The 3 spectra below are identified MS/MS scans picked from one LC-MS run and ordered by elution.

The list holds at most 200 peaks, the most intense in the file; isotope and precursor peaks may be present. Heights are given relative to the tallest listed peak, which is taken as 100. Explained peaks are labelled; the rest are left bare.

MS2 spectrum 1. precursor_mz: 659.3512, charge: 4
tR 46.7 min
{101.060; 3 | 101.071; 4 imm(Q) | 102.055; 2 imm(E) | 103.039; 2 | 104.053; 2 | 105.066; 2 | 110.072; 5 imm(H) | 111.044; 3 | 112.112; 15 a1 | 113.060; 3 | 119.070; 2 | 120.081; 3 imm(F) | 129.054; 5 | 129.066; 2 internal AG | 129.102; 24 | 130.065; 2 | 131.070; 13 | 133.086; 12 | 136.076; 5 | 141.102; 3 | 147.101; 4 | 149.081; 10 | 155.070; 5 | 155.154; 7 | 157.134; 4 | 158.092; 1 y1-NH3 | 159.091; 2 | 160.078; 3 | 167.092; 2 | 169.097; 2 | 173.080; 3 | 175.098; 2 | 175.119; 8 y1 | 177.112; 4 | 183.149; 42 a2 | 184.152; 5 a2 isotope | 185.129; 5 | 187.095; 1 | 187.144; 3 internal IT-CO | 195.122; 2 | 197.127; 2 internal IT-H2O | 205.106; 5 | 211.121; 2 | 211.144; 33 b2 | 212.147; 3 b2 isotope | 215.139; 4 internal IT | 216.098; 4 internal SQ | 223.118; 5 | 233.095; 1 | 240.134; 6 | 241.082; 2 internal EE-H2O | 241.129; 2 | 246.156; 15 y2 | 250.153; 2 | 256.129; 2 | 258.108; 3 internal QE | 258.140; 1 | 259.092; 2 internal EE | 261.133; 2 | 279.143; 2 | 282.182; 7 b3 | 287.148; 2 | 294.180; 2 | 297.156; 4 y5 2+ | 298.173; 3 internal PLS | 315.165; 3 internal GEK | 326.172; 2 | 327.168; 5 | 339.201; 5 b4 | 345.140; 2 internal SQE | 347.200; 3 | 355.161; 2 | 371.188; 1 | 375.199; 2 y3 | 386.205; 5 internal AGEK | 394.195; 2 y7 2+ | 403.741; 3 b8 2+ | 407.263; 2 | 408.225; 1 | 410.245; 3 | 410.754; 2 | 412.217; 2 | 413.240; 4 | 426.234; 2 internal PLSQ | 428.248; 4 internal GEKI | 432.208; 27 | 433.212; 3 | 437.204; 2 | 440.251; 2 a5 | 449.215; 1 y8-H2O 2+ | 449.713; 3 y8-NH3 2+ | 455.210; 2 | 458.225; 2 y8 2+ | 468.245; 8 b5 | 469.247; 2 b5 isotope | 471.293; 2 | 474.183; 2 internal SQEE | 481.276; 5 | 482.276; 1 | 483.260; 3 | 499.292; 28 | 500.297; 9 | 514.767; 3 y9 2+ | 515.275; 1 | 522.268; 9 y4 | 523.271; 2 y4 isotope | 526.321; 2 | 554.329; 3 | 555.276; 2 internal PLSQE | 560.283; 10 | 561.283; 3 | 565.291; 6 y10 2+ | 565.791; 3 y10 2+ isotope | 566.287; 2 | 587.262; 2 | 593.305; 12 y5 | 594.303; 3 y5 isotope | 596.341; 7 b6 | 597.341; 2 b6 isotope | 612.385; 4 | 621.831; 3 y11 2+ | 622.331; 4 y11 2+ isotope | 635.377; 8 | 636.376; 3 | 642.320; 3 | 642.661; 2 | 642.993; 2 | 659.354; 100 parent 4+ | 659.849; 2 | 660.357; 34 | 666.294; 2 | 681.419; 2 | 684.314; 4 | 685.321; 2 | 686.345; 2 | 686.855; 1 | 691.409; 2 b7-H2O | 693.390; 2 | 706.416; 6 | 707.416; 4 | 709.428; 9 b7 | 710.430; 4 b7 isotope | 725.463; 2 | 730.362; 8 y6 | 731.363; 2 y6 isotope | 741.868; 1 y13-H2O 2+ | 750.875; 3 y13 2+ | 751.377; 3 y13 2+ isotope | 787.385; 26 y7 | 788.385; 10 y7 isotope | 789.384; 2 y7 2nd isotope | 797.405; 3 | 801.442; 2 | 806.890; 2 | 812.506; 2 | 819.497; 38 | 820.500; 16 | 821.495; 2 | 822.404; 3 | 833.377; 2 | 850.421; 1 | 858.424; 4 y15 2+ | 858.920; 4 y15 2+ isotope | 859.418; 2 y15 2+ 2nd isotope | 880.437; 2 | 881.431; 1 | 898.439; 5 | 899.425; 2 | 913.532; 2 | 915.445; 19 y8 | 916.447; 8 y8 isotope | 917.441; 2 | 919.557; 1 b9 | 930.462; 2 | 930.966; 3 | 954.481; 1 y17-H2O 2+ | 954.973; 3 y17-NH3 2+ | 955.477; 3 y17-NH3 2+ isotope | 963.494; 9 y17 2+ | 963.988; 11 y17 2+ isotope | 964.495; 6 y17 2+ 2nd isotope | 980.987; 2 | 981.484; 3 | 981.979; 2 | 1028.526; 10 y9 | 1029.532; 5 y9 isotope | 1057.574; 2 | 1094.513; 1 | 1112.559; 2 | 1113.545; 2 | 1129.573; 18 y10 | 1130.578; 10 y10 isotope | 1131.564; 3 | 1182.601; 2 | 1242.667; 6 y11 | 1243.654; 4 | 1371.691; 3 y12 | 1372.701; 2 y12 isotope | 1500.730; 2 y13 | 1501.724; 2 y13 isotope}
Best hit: [Delta:H(2)C(2)]-IAAGEKIPLSQEEITLQGHAFEAR - 85%
Intensity explained: 54% | Source protein: Methylcrotonoyl-CoA carboxylase subunit alpha, mitochondrial (MCCC1, Q96RQ3) | Observed mass: 2633.376 Da

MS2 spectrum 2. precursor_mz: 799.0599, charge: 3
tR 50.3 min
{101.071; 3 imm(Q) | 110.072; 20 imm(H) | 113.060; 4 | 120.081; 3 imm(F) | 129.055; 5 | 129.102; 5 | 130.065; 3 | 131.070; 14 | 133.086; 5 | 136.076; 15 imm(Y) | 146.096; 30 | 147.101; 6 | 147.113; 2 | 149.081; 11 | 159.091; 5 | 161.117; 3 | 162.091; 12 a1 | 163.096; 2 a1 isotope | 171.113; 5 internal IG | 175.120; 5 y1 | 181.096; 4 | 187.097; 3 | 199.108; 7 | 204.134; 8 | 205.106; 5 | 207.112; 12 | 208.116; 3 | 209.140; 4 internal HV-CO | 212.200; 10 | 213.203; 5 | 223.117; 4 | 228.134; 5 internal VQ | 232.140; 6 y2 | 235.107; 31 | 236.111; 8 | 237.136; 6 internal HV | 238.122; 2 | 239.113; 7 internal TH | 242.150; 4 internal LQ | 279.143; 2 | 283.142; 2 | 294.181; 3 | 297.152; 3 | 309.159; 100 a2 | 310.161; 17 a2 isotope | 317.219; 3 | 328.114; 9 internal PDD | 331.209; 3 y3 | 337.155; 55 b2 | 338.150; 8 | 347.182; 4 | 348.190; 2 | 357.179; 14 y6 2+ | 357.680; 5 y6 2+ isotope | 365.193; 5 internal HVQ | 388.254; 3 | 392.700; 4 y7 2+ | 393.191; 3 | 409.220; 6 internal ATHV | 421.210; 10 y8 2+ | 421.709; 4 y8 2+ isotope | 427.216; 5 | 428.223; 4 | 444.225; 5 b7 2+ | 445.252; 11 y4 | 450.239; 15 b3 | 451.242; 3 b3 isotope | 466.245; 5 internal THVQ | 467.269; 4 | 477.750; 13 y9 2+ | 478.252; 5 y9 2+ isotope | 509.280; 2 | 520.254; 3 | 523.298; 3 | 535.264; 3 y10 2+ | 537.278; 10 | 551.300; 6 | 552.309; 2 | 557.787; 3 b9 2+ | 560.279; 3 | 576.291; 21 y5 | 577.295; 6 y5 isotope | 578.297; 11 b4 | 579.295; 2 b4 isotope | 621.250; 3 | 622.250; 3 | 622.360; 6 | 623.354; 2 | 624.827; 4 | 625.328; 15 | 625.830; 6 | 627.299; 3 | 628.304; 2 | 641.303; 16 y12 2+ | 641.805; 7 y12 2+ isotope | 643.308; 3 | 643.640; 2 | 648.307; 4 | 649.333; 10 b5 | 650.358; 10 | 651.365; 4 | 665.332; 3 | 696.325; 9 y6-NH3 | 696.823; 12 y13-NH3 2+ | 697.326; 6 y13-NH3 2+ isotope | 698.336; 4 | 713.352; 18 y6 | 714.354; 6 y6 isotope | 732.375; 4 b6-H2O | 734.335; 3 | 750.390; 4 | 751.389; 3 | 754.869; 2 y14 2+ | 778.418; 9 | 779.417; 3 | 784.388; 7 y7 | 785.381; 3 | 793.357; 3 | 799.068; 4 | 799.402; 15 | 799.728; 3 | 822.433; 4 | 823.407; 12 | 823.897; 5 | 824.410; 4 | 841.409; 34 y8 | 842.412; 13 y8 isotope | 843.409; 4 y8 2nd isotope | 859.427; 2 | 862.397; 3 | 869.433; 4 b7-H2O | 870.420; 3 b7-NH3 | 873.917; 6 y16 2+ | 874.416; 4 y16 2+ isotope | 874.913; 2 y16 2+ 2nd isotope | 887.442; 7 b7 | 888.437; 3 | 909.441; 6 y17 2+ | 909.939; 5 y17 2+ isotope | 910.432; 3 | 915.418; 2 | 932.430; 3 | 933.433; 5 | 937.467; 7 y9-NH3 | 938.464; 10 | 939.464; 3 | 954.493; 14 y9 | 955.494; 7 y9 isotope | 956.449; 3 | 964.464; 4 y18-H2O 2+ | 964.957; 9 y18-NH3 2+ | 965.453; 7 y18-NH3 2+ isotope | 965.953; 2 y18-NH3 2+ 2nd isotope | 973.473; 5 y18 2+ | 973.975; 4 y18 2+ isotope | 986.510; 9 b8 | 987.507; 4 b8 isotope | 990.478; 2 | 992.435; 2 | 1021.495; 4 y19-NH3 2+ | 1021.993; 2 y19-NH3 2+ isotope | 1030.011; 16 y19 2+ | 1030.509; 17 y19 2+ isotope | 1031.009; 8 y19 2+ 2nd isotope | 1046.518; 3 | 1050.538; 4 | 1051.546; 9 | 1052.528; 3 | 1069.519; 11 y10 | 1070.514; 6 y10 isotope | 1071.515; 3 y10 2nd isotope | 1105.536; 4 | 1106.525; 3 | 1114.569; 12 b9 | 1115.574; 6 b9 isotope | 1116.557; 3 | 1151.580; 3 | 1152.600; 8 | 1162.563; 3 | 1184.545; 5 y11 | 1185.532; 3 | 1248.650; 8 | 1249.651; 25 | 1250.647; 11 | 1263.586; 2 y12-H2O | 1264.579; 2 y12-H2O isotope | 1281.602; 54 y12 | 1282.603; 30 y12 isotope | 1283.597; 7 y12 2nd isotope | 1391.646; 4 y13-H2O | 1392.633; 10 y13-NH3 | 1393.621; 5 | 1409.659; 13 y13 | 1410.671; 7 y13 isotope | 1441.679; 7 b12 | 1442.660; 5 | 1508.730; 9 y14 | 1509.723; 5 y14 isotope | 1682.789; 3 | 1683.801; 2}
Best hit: [Delta:H(2)C(2)]-YFLQATHVQPDDIGAHMNVGR - 85%
Intensity explained: 62% | Source protein: Protein O-mannosyl-transferase TMTC3 (TMTC3, Q6ZXV5) | Observed mass: 2394.158 Da

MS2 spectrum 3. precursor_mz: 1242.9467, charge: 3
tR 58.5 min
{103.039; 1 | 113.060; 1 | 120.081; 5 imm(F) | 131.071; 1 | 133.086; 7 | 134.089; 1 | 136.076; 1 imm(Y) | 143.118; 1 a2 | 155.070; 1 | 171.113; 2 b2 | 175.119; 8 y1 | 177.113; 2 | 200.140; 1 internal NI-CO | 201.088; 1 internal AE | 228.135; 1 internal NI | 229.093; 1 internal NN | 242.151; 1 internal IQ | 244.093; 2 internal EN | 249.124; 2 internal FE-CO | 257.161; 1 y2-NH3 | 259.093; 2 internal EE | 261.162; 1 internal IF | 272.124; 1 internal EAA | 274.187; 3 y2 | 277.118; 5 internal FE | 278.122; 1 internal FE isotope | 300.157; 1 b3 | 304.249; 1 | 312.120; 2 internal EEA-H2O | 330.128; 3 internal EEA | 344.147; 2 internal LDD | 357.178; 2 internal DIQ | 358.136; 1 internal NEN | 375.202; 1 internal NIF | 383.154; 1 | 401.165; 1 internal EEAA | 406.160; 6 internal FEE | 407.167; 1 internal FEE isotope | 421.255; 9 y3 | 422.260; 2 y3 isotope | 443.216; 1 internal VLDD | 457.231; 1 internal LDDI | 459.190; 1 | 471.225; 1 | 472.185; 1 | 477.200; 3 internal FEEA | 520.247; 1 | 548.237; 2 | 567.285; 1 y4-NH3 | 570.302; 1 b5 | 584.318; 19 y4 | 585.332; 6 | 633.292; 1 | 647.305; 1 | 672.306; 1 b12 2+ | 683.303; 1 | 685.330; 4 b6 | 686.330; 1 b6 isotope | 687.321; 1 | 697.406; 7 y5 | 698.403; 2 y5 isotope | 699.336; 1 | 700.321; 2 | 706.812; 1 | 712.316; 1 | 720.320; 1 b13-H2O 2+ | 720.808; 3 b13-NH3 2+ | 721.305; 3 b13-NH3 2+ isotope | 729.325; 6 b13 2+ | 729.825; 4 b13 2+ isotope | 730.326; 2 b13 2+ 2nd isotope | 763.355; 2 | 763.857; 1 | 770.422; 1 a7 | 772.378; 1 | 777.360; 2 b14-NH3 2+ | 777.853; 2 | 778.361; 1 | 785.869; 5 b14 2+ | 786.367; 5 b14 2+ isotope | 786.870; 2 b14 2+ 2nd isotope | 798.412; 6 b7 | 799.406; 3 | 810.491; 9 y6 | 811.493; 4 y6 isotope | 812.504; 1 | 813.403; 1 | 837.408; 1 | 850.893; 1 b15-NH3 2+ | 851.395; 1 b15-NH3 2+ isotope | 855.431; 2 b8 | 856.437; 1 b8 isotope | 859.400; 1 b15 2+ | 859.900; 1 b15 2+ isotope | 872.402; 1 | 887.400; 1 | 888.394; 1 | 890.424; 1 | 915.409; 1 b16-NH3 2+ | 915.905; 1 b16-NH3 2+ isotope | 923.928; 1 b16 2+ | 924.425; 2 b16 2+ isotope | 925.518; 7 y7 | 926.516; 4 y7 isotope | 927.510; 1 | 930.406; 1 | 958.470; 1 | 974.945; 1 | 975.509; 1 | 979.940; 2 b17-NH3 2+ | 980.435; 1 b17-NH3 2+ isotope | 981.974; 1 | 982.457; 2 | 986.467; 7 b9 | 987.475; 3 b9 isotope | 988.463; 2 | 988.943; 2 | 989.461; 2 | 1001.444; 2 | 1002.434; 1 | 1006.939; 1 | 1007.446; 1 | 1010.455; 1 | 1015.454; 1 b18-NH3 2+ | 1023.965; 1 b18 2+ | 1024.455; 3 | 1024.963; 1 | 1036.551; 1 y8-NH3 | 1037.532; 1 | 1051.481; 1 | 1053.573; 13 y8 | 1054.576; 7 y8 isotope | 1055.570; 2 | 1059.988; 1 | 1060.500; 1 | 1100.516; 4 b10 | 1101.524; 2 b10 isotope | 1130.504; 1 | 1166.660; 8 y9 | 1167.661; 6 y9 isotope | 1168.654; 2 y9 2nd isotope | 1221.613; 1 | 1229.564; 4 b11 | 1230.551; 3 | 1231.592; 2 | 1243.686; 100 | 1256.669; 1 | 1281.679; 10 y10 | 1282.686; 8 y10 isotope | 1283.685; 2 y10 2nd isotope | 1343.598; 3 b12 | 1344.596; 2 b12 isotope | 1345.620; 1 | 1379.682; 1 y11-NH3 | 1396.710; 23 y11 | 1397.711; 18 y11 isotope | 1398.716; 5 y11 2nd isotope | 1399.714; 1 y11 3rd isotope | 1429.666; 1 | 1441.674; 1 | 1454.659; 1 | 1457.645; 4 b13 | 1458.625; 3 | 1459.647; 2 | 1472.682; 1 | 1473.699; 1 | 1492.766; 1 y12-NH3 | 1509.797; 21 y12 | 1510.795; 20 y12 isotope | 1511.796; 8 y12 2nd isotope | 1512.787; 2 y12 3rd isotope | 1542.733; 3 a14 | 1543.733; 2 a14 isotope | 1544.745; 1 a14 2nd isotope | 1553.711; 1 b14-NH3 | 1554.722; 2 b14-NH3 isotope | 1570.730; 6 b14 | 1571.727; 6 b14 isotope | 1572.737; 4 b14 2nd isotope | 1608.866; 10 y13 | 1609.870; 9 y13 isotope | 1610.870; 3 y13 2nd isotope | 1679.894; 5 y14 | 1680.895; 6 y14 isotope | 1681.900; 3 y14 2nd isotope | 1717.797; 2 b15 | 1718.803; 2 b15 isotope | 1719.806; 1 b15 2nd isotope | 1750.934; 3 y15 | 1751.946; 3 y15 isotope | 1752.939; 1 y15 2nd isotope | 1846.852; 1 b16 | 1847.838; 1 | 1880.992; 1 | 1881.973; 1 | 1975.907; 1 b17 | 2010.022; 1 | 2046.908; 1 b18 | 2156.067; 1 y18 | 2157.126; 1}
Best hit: VAENRDLGMNENNIFEEAAVLDDIQDLIYFVR selected as M+1 - 99%
Molecular formula: C163H253N43O55S | Intensity explained: 69% | Source protein: Transport and Golgi organization protein 1 homolog (MIA3, Q5JRA6) | Observed mass: 3725.818 Da (M+1 peak)

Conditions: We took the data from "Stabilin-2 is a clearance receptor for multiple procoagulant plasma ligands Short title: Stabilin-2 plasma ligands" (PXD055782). The origin of the sample is Homo sapiens. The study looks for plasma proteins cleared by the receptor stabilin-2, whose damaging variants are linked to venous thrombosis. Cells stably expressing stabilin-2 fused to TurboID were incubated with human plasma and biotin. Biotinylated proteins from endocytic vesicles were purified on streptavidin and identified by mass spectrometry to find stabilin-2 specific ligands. Recorded for this sample: material: cultured cells incubated with human plasma; treatment: human plasma and biotin (TurboID proximity labeling); extract: streptavidin pull-down of biotinylated proteins. The digestion used trypsin. Peptides were fragmented with HCD and the spectra were recorded on Q Exactive.